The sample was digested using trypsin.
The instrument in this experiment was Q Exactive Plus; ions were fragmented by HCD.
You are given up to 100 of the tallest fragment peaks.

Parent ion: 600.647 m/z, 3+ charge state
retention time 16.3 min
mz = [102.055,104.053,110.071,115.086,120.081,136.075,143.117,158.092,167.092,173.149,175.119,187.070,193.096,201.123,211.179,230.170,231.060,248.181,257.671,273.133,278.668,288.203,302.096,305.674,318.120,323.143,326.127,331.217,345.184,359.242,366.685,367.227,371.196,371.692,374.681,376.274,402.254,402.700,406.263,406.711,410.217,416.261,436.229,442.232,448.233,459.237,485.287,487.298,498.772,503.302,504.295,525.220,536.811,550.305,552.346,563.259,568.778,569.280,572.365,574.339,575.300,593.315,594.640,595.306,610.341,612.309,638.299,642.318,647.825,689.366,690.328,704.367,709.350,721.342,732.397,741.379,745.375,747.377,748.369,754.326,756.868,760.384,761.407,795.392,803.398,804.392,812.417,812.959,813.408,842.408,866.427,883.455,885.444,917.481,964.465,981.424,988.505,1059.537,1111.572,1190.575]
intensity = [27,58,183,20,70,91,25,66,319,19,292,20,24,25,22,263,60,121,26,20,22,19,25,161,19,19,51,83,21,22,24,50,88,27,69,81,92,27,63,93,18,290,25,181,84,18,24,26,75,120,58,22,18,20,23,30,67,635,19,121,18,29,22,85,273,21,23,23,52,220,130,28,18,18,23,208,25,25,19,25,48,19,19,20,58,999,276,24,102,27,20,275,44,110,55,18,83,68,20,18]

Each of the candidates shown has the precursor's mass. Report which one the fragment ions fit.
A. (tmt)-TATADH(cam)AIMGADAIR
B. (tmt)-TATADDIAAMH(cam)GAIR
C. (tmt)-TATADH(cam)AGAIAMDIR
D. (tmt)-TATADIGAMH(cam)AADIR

Option B, (tmt)-TATADDIAAMH(cam)GAIR.

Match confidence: very likely, 90%
Peak assignments: 104.053: imm. M | 110.071: imm. H | 158.092: y1-NH3 | 175.119: y1 | 187.070: int AD | 230.170: cleaved tag | 231.060: int DD | 288.203: y2 | 302.096: int ADD | 305.674: y5++ | 326.127: int MH(cam) | 331.217: b1 | 359.242: y3 | 371.196: y6++ | 402.254: b2 | 406.711: y7++ | 416.261: y4 | 436.229: int H(cam)GAI | 442.232: y8++ | 485.287: b3-H2O | 498.772: y9++ | 503.302: b3 | 574.339: b4 | 593.315: y5-NH3 | 594.640: precursor-H2O+++ | 610.341: y5 | 689.366: b5 | 721.342: b12++ | 741.379: y6 | 756.868: b13++ | 795.392: y7-NH3 | 804.392: b6 | 812.417: y7 | 813.408: b14++ | 866.427: y8-NH3 | 883.455: y8 | 917.481: b7 | 988.505: b8 | 1111.572: y10